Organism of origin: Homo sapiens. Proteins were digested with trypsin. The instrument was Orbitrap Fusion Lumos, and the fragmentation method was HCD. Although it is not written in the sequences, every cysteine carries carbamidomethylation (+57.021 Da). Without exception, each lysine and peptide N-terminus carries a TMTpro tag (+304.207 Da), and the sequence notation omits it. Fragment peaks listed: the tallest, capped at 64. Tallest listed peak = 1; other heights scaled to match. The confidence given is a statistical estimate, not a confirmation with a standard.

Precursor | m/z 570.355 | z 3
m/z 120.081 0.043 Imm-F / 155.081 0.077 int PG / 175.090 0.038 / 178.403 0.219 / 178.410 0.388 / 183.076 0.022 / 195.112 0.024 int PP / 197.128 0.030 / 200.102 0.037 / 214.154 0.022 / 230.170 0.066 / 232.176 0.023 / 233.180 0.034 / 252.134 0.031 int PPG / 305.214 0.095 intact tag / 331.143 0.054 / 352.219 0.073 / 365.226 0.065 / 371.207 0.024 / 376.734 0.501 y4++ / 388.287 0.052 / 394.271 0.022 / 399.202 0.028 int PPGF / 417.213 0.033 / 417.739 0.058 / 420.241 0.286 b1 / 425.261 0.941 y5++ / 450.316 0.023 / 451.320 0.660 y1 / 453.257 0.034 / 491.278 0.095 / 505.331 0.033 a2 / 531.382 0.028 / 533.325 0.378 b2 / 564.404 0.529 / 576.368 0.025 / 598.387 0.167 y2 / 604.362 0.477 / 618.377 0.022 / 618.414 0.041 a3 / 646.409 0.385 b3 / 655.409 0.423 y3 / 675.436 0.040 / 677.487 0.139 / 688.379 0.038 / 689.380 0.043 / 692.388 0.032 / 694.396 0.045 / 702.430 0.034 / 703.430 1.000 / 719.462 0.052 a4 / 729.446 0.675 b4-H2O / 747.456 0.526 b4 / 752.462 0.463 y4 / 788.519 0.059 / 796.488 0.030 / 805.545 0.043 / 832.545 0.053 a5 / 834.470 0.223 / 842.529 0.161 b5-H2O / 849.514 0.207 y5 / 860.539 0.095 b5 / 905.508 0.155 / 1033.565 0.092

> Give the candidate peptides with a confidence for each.
DLLTIPPGFK
Confidence: 0.99

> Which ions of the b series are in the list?
b1, b2, b3, b4 and b5.